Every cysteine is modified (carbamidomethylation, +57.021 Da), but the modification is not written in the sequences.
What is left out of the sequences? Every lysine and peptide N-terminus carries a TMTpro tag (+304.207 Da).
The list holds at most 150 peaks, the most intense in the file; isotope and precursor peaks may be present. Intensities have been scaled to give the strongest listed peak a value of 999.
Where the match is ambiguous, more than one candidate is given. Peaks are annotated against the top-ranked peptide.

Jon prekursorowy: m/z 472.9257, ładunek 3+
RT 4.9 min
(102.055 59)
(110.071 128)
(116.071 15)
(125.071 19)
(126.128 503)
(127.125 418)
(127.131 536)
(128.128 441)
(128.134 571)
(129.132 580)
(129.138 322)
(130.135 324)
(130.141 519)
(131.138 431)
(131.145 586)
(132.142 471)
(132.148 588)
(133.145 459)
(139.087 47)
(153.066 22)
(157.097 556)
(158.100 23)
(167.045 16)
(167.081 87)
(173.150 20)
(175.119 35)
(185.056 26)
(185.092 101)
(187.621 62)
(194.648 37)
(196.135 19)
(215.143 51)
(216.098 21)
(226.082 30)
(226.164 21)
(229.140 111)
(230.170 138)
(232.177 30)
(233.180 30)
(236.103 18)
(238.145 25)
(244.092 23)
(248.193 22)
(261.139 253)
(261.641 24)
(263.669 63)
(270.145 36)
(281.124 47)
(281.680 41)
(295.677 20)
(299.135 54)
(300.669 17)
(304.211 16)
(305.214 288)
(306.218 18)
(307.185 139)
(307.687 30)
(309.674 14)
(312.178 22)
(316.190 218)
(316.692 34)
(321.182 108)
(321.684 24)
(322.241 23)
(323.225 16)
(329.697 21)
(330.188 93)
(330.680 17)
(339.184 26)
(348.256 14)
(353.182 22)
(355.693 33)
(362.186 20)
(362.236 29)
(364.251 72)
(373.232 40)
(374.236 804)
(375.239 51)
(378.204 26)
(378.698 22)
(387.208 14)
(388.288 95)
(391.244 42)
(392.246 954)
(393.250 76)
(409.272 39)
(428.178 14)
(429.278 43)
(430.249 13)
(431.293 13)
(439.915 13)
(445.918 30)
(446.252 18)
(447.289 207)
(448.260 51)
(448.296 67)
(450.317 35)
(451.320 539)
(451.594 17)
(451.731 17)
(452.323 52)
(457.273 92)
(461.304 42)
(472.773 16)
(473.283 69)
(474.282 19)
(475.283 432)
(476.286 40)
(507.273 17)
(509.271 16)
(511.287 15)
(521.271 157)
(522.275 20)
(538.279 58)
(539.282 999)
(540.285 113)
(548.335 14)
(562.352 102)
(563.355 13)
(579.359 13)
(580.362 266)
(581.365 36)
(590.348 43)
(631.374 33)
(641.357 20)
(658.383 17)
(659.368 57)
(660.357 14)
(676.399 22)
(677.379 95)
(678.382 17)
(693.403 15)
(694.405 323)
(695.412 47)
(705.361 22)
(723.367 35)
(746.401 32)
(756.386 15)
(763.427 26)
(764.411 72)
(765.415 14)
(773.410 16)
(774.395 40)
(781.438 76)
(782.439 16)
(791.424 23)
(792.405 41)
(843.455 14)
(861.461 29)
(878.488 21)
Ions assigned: 451.320 y1 +K | 226.164 y1(2+) | 580.362 y2 +E | 694.405 y3 +N | 781.438 y4 +S | 878.488 y5 +P | 392.246 b1 +S | 539.282 b2 +M(ox) | 723.367 b4 +PS | 562.352 y2-H2O | 281.680 y2-H2O(2+) | 676.399 y3-H2O | 677.379 y3-NH3 | 763.427 y4-H2O | 764.411 y4-NH3 | 861.461 y5-NH3 | 475.283 b2-CH4SO | 521.271 b2-H2O | 659.368 b4-CH4SO | 705.361 b4-H2O | 773.410 b5-CH4SO | 364.251 a1 | 511.287 a2 | 451.594 p-CH4SO(3+) | 157.097 internal PS-CO | 167.081 internal PS-H2O | 185.092 internal PS | 216.098 internal NE-CO | 226.082 internal NE-H2O | 244.092 internal NE | 281.124 internal PSN-H2O | 299.135 internal PSN | 428.178 internal PSNE | 102.055 immonium E | 305.214 cleaved tag | 126.128 reporter | 127.125 reporter | 127.131 reporter | 128.128 reporter | 128.134 reporter | 129.132 reporter | 129.138 reporter | 130.135 reporter | 130.141 reporter | 131.138 reporter | 131.145 reporter | 132.142 reporter | 132.148 reporter | 133.145 reporter | 158.100 internal PS-CO 13C | 306.218 cleaved tag 13C | 393.250 b1 13C | 452.323 y1 13C | 476.286 b2-CH4SO 13C | 522.275 b2-H2O 13C | 540.285 b2 13C | 563.355 y2-H2O 13C | 581.365 y2 13C | 678.382 y3-NH3 13C | 695.412 y3 13C | 765.415 y4-NH3 13C | 782.439 y4 13C
Putative peptide: SM(ox)PSNEK
Confidence: 0.99
Mods: oxidation on M2; Chemical formula: C47[13C]14H103N11[15N]4O20S; Monoisotopic mass: 1415.7576 Da; Mass error: -1.6 ppm; Share of listed intensity explained: 74%; Cleavages seen: 6 of 6; Source protein: Protein ERGIC-53 (Lman1, Q9D0F3); Protein's organism: Mus musculus; Neutral mass: 1415.755 Da; Order not shown by the fragments: none

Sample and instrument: Sampled organism(s): Mus musculus. The study profiles the proteome and phosphoproteome of murine hematopoietic progenitor cells carrying different Csnk1a1 genotypes: wild type, heterozygous floxed, Cre-excised haploinsufficient (modelling del(5q) MDS) and the E98V point mutant. All genotypes were multiplexed with TMTpro 16-plex labelling, and the pooled peptides were high-pH fractionated, with phosphopeptides enriched for the phosphoproteome. The protein sample was treated with trypsin for digestion. Note that the data were acquired on Orbitrap Exploris 480 with HCD fragmentation.